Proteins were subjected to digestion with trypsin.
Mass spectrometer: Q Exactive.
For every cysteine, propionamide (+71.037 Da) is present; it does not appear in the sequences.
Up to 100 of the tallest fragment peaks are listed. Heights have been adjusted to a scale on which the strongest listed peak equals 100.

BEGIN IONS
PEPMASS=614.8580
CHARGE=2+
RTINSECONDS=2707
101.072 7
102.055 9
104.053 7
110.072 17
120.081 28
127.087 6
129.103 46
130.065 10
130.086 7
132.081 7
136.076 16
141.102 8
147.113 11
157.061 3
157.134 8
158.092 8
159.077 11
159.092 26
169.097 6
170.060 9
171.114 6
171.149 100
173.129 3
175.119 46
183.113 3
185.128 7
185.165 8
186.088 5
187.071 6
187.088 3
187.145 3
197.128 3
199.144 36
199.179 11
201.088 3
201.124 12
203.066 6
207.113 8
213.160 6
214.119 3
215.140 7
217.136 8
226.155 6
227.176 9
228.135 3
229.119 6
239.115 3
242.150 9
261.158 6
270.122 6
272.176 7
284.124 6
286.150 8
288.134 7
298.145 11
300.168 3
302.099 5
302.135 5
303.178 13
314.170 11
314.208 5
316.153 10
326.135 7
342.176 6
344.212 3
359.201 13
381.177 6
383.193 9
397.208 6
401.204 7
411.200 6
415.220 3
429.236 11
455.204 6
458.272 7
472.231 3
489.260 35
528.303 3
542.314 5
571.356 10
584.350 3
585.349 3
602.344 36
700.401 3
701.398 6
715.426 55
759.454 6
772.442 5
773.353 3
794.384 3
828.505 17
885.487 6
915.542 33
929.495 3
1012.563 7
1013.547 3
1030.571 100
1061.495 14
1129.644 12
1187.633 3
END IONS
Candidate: VVDSLLIWQR
Estimated confidence: near certain, 99%
Next best: n/a
Mods: none
Chemical formula: C57H93N15O15
Monoisotopic mass: 1227.6976 Da
Mass error: +3.2 ppm
Matched intensity: 58%
Cleavages seen: 9 of 9
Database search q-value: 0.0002
Measured neutral mass: 1227.701 Da
What each peak is: imm. Q 101.072; y1-NH3 158.092; imm. W 159.092; a2 171.149; internal SL-CO 173.129; y1 175.119; internal SL-H2O 183.113; b2 199.144; internal LL-CO 199.179; internal SL 201.124; internal DS 203.066; internal LL 227.176; internal VDS-H2O 284.124; y2-NH3 286.150; internal VDS 302.135; y2 303.178; b3 314.170; internal SLL 314.208; internal DSL 316.153; b4-H2O 383.193; b4 401.204; internal VDSL 415.220; internal DSLL 429.236; y7^2 458.272; y3-NH3 472.231; y3 489.260; y4 602.344; y5 715.426; y6 828.505; y7 915.542; y8-H2O 1012.563; y8-NH3 1013.547; y8 1030.571; y9 1129.644